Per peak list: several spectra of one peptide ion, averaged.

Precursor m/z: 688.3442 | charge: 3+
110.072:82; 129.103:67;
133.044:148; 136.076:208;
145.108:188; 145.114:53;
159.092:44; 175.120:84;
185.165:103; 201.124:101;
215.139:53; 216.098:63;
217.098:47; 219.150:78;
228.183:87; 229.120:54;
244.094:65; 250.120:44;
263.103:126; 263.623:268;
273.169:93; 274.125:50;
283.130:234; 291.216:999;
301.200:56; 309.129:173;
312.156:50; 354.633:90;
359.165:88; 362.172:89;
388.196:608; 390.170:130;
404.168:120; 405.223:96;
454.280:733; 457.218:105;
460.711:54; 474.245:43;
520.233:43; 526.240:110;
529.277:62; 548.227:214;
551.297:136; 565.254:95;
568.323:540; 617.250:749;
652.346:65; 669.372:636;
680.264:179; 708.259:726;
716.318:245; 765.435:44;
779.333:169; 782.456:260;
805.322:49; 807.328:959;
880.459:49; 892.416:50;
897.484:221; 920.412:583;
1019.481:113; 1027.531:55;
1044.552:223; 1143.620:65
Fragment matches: 291.216: y(1) +K[+144.1021] | 454.280: y(2) +Y | 568.323: y(3) +N | 669.372: y(4) +T | 782.456: y(5) +L | 897.484: y(6) +D | 1044.552: y(7) +F | 1143.620: y(8) +V | 273.169: b(2) +[+144.1021]-GA | 388.196: b(3) +D | 548.227: b(4) +C[+57.0215] | 708.259: b(5) +C[+57.0215] | 807.328: b(6) +V | 920.412: b(7) +L | 1019.481: b(8) +V | 551.297: y(3)-NH3 | 652.346: y(4)-NH3 | 765.435: y(5)-NH3 | 880.459: y(6)-NH3 | 1027.531: y(7)-NH3 | 520.233: a(4) | 680.264: a(5) | 779.333: a(6) | 892.416: a(7) | 201.124: int. DL-CO | 215.139: int. LT | 216.098: int. TN | 229.120: int. DL | 263.103: int. FD | 362.172: int. VFD | 133.044: Imm-C(cam) | 136.076: Imm-Y | 145.108: whole tag
First choice: [+144.1021]-GADC[+57.0215]C[+57.0215]VLVFDLTNYK[+144.1021], probability 99%
PTMs: an iTRAQ 4-plex tag on the N-terminus, carbamidomethylation on C4, carbamidomethylation on C5 and an iTRAQ 4-plex tag on K15
Matched intensity: 71%
Bond coverage: 13 of 14
Order not fixed by the main ion series: G1-A2

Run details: Material from Plasmodium falciparum was analysed. The technique used to fragment the peptides was HCD.